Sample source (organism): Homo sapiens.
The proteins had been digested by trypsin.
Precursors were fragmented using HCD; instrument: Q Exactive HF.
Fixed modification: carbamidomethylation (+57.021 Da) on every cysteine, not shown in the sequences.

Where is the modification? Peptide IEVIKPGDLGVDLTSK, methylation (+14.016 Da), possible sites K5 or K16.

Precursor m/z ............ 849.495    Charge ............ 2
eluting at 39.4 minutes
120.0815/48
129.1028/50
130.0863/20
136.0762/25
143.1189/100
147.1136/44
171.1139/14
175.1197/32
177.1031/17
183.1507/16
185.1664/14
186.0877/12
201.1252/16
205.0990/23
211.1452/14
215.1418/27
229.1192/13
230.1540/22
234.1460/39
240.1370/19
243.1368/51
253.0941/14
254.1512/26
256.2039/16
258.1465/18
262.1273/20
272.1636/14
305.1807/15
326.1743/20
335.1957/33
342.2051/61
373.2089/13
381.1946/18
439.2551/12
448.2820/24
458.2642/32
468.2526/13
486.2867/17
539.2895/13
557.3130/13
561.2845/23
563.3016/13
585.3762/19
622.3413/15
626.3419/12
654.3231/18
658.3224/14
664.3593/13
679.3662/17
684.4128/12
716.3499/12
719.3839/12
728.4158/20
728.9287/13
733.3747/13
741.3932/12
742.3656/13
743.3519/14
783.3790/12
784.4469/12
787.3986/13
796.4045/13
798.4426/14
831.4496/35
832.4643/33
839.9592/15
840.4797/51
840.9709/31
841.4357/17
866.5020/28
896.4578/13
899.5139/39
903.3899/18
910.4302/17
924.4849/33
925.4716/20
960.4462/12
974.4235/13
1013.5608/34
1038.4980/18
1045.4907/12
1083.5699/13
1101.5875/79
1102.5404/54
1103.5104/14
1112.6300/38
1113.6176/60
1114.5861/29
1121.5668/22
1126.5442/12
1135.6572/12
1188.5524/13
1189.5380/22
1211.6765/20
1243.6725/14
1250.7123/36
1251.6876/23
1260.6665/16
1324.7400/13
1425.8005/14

y1+ at 147.1136, y2+ at 234.1460 and y11+ at 1101.5875 will fit K5 but will not fit K16. So it is K5: IEVIK(me)PGDLGVDLTSK.

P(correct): 0.90
Peak assignments:
147.1136 y1+
234.1460 y2+
335.1957 y3+
448.2820 y4+
563.3016 y5+
719.3839 y7+
832.4643 y8+
1101.5875 y11+
1243.6725 y12+
622.3413 y12++
728.4158 y14++
243.1368 b2+
342.2051 b3+
866.5020 b8+
1135.6572 b11+
1250.7123 b12+
129.1028 y1-H2O+
130.0863 y1-NH3+
1083.5699 y11-H2O+
784.4469 y15-NH3++
215.1418 a2+
840.4797 precursor-H2O++
840.9709 precursor-NH3++